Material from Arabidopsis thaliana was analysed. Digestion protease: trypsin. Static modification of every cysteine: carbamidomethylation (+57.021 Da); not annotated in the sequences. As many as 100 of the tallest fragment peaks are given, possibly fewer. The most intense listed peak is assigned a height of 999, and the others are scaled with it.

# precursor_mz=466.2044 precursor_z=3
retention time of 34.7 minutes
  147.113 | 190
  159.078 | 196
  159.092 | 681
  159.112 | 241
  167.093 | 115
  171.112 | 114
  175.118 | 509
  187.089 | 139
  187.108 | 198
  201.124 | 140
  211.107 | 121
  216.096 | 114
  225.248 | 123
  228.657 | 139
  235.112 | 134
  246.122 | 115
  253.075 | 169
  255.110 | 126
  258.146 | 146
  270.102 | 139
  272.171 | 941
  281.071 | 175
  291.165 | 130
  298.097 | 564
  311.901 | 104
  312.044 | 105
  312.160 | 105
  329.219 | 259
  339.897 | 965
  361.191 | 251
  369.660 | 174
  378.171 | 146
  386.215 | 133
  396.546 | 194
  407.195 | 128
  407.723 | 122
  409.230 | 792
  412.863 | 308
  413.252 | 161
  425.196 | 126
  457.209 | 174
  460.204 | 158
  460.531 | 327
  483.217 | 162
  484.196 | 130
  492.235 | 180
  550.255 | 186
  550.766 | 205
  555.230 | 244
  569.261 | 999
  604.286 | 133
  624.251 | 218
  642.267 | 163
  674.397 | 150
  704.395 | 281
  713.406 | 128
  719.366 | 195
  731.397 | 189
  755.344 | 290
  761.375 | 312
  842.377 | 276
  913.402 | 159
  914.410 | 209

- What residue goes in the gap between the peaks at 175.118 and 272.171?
  With a residue mass of 97.053, proline (P) matches the gap of 97.053.

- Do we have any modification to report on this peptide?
  No.

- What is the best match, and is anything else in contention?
  CHSVASWCHPR - almost certain

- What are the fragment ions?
  175.12: y1
272.17: y2
409.23: y3
569.26: y4
755.34: y5
378.17: y5^2
842.38: y6
913.40: y7
457.21: y7^2
550.26: y9^2
412.86: y10^3
298.10: b2
484.20: b4
555.23: b5
642.27: b6
369.66: y5-NH3^2
624.25: b6-H2O
270.10: a2
460.20: p-H2O^3
460.53: p-NH3^3
159.11: int. SV-CO
171.11: int. VA
187.11: int. SV
258.15: int. SVA
159.09: W immonium